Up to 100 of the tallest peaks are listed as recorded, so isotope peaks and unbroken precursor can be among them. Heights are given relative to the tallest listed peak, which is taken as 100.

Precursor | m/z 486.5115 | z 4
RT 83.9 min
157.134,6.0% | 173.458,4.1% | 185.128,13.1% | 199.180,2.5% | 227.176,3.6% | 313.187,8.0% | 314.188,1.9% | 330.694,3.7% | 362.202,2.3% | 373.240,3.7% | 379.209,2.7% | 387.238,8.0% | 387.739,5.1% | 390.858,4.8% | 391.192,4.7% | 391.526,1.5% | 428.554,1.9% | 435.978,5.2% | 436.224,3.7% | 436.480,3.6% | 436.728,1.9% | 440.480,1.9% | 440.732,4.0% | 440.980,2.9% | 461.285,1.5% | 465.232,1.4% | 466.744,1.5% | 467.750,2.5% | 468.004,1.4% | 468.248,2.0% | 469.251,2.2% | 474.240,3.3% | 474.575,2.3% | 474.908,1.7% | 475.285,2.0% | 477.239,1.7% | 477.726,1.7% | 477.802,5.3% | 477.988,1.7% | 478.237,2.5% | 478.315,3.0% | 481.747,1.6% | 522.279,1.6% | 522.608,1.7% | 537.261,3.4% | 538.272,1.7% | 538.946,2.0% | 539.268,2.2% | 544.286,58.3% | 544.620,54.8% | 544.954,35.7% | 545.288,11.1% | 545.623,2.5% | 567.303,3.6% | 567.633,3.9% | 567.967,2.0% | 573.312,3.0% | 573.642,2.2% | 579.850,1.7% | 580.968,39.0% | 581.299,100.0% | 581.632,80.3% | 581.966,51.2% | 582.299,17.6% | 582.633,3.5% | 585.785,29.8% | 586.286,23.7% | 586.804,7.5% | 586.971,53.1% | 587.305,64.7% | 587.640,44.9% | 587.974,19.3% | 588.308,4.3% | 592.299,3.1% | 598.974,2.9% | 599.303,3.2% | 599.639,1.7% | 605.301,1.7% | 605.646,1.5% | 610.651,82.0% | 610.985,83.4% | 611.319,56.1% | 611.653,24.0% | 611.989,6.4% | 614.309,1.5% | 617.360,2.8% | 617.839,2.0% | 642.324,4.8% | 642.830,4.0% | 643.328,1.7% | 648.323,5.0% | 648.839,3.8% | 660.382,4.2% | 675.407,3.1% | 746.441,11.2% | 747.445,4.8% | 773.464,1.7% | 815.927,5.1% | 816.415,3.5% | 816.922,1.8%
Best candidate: IAQPLHLPPRPDNDGFR
Chance of being right: 99%
PTMs: none; Calculated monoisotopic mass: 1942.0173 Da; Error: -0.2 ppm; Bond coverage: 8 of 16; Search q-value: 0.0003; Order not shown by the fragments: P4-L5, P9-D14, G15-R17
Ion assignments:
157.134 → a2
185.128 → b2
313.187 → b3
314.188 → b3 13C
330.694 → b6^2+
379.209 → y3
387.238 → b7^2+
387.739 → b7^2+ 13C
390.858 → y10^3+
391.192 → y10^3+ 13C
391.526 → y10^3+ 13C2
428.554 → y11^3+
440.480 → y15^4+
440.732 → y15^4+ 13C
440.980 → y15^4+ 13C2
461.285 → internal PLHL
474.240 → y12^3+
474.575 → y12^3+ 13C
474.908 → y12^3+ 13C2
475.285 → b9-18^2+
522.279 → b14^3+
522.608 → b14^3+ 13C
537.261 → y9^2+
544.286 → y14^3+
544.620 → y14^3+ 13C
544.954 → y14^3+ 13C2
545.288 → y14^3+ 13C3
585.785 → y10^2+
586.286 → y10^2+ 13C
586.971 → y15^3+
587.305 → y15^3+ 13C
587.640 → y15^3+ 13C2
587.974 → y15^3+ 13C3
610.651 → y16^3+
610.985 → y16^3+ 13C
611.319 → y16^3+ 13C2
611.653 → y16^3+ 13C3
642.324 → y11^2+
642.830 → y11^2+ 13C
643.328 → y11^2+ 13C2
660.382 → b6
773.464 → b7
815.927 → y14^2+

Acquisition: Taxon: Mus musculus. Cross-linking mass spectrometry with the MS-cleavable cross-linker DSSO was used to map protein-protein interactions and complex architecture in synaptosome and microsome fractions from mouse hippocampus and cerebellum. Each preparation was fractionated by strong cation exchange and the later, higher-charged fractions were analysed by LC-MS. The sample: run type: fraction series; strain: C57BL/6; material: hippocampus; extract: synaptosome fraction; treatment: DSSO cross-linking; fraction: SCX fraction 18. enzyme=trypsin. Fragment spectra were generated by CID and measured on LTQ Orbitrap Elite.